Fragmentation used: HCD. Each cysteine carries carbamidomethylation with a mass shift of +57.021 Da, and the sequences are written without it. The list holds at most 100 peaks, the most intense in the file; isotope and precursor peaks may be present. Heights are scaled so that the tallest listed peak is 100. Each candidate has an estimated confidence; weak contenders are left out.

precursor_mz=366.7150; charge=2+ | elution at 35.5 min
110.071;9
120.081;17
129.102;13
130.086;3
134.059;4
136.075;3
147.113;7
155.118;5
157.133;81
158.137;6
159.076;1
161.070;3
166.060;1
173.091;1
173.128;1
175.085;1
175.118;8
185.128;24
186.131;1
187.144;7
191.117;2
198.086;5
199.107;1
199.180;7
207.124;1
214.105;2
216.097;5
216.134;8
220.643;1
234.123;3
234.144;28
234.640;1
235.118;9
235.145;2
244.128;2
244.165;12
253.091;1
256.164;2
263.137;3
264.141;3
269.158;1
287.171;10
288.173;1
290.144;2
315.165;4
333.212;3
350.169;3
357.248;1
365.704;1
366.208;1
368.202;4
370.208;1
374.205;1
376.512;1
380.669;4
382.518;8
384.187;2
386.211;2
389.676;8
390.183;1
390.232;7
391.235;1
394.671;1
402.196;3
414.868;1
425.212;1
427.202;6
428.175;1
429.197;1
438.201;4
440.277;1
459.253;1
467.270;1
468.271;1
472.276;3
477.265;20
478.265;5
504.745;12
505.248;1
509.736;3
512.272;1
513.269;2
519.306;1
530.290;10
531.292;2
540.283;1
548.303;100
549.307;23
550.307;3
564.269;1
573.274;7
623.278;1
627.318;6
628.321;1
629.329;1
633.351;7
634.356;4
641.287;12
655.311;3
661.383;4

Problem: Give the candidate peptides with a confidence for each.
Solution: AIASGVSK
Reliability: very strong
Lower-ranked matches: none in contention

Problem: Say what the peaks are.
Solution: 129.102 is y(1)-H2O, 130.086 is y(1)-NH3, 147.113 is y(1), 157.133 is a(2), 158.137 is a(2) iso1, 159.076 is AS internal, 185.128 is b(2), 186.131 is b(2) iso1, 198.086 is ASG-H2O internal, 216.097 is ASG internal, 216.134 is y(2)-H2O, 234.144 is y(2), 235.145 is y(2) iso1, 244.128 is SGV internal, 256.164 is b(3), 315.165 is ASGV internal, 333.212 is y(3), 390.232 is y(4), 391.235 is y(4) iso1, 459.253 is y(5)-H2O, 477.265 is y(5), 478.265 is y(5) iso1, 530.290 is y(6)-H2O, 531.292 is y(6)-H2O iso1, 548.303 is y(6), 549.307 is y(6) iso1, 550.307 is y(6) iso2, 661.383 is y(7)

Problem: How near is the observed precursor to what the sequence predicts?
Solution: Calculated m/z: 366.7162; error: -3.1 ppm.

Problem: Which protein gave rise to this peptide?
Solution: WD repeat-containing protein 20 (WDR20, Q8TBZ3), residues 453 to 460.